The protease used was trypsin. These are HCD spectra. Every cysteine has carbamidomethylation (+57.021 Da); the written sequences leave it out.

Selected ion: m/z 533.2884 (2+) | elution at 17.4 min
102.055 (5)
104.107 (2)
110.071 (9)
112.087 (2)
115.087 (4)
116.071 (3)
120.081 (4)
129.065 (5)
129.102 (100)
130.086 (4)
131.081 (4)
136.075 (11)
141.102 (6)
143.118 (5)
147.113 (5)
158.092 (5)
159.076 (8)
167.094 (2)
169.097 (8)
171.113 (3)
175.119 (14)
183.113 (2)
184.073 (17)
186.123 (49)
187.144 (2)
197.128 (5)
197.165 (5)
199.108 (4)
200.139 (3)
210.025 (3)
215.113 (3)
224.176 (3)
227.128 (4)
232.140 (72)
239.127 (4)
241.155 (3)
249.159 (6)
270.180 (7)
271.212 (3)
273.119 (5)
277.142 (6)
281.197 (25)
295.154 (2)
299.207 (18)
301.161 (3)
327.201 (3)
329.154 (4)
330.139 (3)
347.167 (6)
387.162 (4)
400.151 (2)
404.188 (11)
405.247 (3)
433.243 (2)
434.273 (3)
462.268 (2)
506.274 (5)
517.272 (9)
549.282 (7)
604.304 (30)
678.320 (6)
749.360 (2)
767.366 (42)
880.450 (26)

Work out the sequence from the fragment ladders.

From precursor m/z 533.2884 and charge 2+, the neutral mass comes to 1064.562 Da.

The y series is read from the C-terminus and starts from water plus a proton (19.018):
y1 175.119: +156.101 = R
y2 232.140: +57.021 = G
y3 347.167: +115.027 = possibly D
y4 404.188: +57.021 = G
y5 517.272: +113.084 = L/I
y6 604.304: +87.032 = S
y7 767.366: +163.062 = Y
y8 880.450: +113.084 = L/I
Taking the last y ion from MH+ leaves 185.12 = tentatively G + K, order unknown

b ladder as read from the N-terminus, with a proton (1.007) as the base:
b2 186.123: +185.116 = tentatively G + K, order unknown
b3 299.207: +113.084 = L/I
b4 462.268: +163.061 = Y

These singly charged ions give only part of the sequence: <gap 185.116>LYSLG<gap 115.027>GR. Leu and Ile weigh the same, so both are written L.

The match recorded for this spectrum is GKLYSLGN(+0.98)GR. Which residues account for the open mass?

GK weighs 185.116, for the gap of 185.116.
N(+0.98) weighs 115.027, for the gap of 115.027.
Total: 1064.561 Da calculated, 1064.562 Da from the precursor.

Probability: 0.99
Explained peaks: imm. R-NH3 (112.087) | imm. Y (136.075) | int(LG-CO) (143.118) | y1-NH3 (158.092) | b2-NH3 (169.097) | int(LG) (171.113) | y1 (175.119) | b2 (186.123) | y2-NH3 (215.113) | y2 (232.140) | a3 (271.212) | b3-H2O (281.197) | b3 (299.207) | y3-H2O (329.154) | y3-NH3 (330.139) | y3 (347.167) | y4-NH3 (387.162) | y4 (404.188) | int(KLY) (405.247) | a4 (434.273) | b4 (462.268) | y5 (517.272) | y6 (604.304) | y7-H2O (749.360) | y7 (767.366) | y8 (880.450)